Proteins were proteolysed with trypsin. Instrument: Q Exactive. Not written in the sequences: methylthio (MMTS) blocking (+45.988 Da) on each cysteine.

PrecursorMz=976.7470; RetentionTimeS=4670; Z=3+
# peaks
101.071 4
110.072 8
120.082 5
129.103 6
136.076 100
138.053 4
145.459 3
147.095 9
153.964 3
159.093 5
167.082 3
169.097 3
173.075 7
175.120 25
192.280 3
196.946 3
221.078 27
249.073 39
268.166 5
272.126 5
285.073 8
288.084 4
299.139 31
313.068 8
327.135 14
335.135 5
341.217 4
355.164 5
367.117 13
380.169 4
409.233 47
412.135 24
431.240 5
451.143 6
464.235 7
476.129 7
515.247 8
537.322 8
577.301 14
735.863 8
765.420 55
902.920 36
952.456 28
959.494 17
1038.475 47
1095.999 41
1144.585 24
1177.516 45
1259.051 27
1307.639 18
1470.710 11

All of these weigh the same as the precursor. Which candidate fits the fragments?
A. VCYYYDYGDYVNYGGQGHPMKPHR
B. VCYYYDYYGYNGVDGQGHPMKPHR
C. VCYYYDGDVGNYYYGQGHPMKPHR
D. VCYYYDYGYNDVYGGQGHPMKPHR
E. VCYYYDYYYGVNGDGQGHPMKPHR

C

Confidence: 0.99
Peak assignments: imm(Q) at 101.07 | imm(H) at 110.07 | imm(Y) at 136.08 | y1 at 175.12 | a2 at 221.08 | b2 at 249.07 | internal GDV at 272.13 | internal CY-CO at 285.07 | internal DGD at 288.08 | internal YY-CO at 299.14 | internal CY at 313.07 | internal YY at 327.14 | internal GNY at 335.14 | internal GQGH at 380.17 | y3 at 409.23 | b3 at 412.14 | internal CYY at 476.13 | y4 at 537.32 | y12 2+ at 735.86 | y6 at 765.42 | y15 2+ at 902.92 | y16 2+ at 952.46 | y8 at 959.49 | y18 2+ at 1038.48 | y19 2+ at 1096.00 | y10 at 1144.59 | y20 2+ at 1177.52 | y21 2+ at 1259.05 | y11 at 1307.64 | y12 at 1470.71